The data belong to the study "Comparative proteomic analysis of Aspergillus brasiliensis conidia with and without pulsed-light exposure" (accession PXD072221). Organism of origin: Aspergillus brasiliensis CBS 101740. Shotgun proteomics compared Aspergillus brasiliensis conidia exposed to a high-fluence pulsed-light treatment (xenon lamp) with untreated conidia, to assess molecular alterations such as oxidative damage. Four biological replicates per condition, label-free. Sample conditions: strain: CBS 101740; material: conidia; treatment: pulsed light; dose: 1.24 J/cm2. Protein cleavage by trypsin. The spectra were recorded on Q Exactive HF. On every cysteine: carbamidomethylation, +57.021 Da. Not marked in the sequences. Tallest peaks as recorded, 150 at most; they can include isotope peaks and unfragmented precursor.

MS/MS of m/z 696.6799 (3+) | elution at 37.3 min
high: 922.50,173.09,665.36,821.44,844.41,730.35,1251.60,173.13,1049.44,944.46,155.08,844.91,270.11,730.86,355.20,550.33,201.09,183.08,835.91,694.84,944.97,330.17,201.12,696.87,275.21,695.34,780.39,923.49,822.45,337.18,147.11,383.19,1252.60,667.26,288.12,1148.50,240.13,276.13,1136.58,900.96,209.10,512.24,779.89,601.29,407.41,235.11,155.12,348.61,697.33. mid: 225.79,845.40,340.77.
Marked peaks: 147.11 = y1 | 173.09 = a2 | 173.13 = internal-SI-CO | 183.08 = b2-H2O | 201.09 = b2 | 201.12 = internal-SI | 209.10 = internal-AH | 270.11 = b3-H2O | 275.21 = y2 | 276.13 = internal-FQ | 288.12 = b3 | 330.17 = internal-SIE | 383.19 = b4-H2O | 512.24 = b5-H2O | 550.33 = y4 | 665.36 = y5 | 694.84 = y12^2+ | 695.34 = y12^2+ isotope | 730.35 = y13^2+ | 779.89 = y14^2+ | 780.39 = y14^2+ isotope | 821.44 = y7 | 822.45 = y7 isotope | 835.91 = y15-NH3^2+ | 844.41 = y15^2+ | 844.91 = y15^2+ isotope | 900.96 = y16^2+ | 922.50 = y8 | 923.49 = y8 isotope | 944.46 = y17^2+ | 944.97 = y17^2+ isotope | 1049.44 = b10-H2O | 1136.58 = y10 | 1148.50 = b11-H2O | 1251.60 = y11 | 1252.60 = y11 isotope
Proposed sequence: EASIEVAHDDVTGVDFQKK - 99%
Theoretical neutral mass: 2087.0171 Da
Backbone bonds with an ion: 14 of 18
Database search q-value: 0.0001
Protein match: Rieske domain-containing protein (ASPBRDRAFT_200894, A0A1L9U4J5)
Location: 195-213
Species: Aspergillus brasiliensis
Neutral mass: 2087.018 Da
Order not fixed by the main ion series: E1-A2, D10-V11, G13-V14, F16-Q17